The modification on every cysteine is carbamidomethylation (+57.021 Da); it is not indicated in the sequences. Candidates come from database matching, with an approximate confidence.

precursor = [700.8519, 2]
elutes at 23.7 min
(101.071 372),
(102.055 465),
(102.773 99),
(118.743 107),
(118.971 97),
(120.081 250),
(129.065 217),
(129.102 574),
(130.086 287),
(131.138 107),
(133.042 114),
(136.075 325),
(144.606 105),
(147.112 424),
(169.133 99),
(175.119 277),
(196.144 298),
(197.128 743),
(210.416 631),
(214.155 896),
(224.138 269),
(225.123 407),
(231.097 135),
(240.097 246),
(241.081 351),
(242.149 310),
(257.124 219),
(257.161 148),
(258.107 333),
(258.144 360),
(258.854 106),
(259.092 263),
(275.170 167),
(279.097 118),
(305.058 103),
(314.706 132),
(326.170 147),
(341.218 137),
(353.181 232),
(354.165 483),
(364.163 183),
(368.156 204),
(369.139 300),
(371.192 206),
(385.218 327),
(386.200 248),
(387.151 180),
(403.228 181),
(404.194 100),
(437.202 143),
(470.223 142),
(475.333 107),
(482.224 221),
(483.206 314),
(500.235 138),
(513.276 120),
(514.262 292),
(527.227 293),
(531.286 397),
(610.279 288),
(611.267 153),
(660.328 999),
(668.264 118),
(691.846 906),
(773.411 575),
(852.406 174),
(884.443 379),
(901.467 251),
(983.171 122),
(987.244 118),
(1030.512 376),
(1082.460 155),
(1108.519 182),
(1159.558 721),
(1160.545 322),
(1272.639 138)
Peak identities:
ion	m/z
a(1)	101.071
immonium E	102.055
y(1)-H2O	129.102
y(1)-NH3	130.086
y(1)	147.112
a(2)	214.155
b(2)-H2O	224.138
b(2)-NH3	225.123
internal EE-CO	231.097
internal EQ-H2O	240.097
internal EE-H2O	241.081
b(2)	242.149
internal QQ	257.124
y(2)-H2O	257.161
internal EQ	258.107
y(2)-NH3	258.144
internal EE	259.092
y(2)	275.170
b(3)-H2O	353.181
b(3)-NH3	354.165
internal EEQ-H2O	369.139
b(3)	371.192
y(3)-H2O	385.218
y(3)-NH3	386.200
internal EEQ	387.151
y(3)	403.228
b(4)-H2O	482.224
b(4)-NH3	483.206
b(4)	500.235
y(4)-H2O	513.276
y(4)-NH3	514.262
y(4)	531.286
b(5)-H2O	610.279
b(5)-NH3	611.267
y(5)	660.328
parent-H2O(2+)	691.846
y(6)	773.411
b(7)-H2O	852.406
y(7)-NH3	884.443
y(7)	901.467
y(8)	1030.512
b(9)-H2O	1108.519
y(9)	1159.558
y(10)	1272.639
Match: QLEEQIEQQQK (confidence 0.99)
Monoisotopic mass: 1399.6943 Da
Share of listed intensity explained: 71%
Protein match: Nesprin-1-like (LOC116308019, A0A6P8J3K3)
Stretches of unproven order: none

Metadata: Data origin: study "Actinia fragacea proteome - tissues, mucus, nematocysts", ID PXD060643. Sample origin: Actinia fragacea. Recorded for this sample: material: nematocysts; extract: SDT buffer protein extract, trypsin digest. The digest was prepared with trypsin. Mass spectrometer: Q Exactive HF.